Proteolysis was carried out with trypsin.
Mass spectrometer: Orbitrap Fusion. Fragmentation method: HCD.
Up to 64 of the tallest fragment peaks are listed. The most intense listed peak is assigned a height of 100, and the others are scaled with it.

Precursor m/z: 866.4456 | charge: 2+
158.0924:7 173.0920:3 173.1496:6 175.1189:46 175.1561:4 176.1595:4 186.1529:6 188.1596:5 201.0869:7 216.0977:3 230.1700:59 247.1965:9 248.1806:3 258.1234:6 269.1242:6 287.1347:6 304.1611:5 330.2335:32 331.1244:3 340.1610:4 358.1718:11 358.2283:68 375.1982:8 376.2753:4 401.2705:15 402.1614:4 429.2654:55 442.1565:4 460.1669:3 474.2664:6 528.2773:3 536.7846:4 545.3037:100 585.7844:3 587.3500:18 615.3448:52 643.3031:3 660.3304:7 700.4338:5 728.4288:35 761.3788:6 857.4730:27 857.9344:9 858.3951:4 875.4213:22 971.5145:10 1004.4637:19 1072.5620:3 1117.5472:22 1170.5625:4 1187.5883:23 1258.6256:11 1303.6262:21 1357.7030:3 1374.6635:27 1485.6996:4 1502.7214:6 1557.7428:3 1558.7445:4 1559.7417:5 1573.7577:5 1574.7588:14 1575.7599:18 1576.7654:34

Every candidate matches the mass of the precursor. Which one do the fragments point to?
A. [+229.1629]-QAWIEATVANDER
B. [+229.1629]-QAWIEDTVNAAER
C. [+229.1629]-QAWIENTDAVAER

Candidate C, [+229.1629]-QAWIENTDAVAER.

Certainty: 99%
Fragment annotation:
- y5+, 545.3037
- b1+, 358.2283
- cleaved tag, 230.1700
- b2+, 429.2654
- b3+, 615.3448
- y1+, 175.1189
- b4+, 728.4288
- a1+, 330.2335
- y12+, 1374.6635
- b5+, 857.4730
- b8+, 1187.5883
- y10+, 1117.5472
- y8+, 875.4213
- y11+, 1303.6262
- y9+, 1004.4637
- a3+, 587.3500
- a2+, 401.2705
- y3-NH3+, 358.1718
- b9+, 1258.6256
- b6+, 971.5145
- precursor-NH3++, 857.9344
- y3+, 375.1982
- y6+, 660.3304
- internal AE, 201.0869
- y1-NH3+, 158.0924
- y2-NH3+, 287.1347
- y4+, 474.2664
- y7+, 761.3788
- internal AW, 258.1234
- y2+, 304.1611
- a4+, 700.4338
- y8-NH3+, 858.3951
- b8-NH3+, 1170.5625
- internal NTDA, 402.1614
- y5-NH3+, 528.2773
- internal NT, 216.0977
- b10+, 1357.7030
- y6-NH3+, 643.3031
- b7+, 1072.5620
- internal NTD, 331.1244
- internal AE-CO, 173.0920
- internal ENTD, 460.1669